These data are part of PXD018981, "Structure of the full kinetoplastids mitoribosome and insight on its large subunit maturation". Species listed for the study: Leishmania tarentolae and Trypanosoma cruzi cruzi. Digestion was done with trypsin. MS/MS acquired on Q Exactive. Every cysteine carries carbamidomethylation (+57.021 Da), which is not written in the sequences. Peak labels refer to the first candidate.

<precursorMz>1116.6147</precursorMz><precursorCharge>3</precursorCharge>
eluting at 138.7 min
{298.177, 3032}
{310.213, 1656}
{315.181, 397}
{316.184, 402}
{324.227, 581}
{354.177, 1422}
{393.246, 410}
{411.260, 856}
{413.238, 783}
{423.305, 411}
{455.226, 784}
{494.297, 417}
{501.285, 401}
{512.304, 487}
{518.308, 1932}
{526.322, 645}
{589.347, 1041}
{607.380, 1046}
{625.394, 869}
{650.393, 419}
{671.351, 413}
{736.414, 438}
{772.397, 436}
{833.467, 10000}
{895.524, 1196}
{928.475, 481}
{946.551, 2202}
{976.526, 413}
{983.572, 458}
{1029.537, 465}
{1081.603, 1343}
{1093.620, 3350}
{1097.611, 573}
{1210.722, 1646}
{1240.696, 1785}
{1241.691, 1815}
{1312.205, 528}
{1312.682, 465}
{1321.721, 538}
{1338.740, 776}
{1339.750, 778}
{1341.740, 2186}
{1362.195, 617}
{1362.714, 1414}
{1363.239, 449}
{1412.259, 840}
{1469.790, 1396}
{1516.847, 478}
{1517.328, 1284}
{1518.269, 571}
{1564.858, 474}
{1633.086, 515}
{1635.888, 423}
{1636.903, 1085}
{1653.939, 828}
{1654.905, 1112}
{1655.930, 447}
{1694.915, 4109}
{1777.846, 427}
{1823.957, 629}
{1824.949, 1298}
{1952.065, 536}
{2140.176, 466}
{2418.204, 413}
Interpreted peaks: y4 518.308, y5 +A 589.347, y6 +F 736.414, y7 +P 833.467, y8 +L 946.551, y9 +F 1093.620, y10 +F 1240.696, y11 +T 1341.740, y12 +Q 1469.790, y14 +PQ 1694.915, y15 +E 1823.957, y16 +K 1952.065, y16²⁺ 976.526, y22²⁺ 1362.195, y25²⁺ +PLV 1516.847, b3 +TTL 316.184, b4 +P 413.238, b5 +L 526.322, b6 +V 625.394, b9 +TKE 983.572, b10 +N 1097.611, b11 +I 1210.722, b14 +WKE 1653.939, y4-NH3 501.285, y26-NH3²⁺ 1564.858, b3-H2O 298.177, b6-H2O 607.380, b14-H2O 1635.888, b14-NH3 1636.903, int. PLV 310.213, int. WK 315.181, int. LPL 324.227, int. PQQ 354.177, int. PLVT 411.260, int. PQQT 455.226, y10 isotope 1241.691, y15 isotope 1824.949
Match: TTLPLVTKENIWKEPQQTFFLPFAPFVR
ID confidence: almost certain, 99%
Other contenders: none
Mass error: +3.1 ppm
Explained intensity: 75%
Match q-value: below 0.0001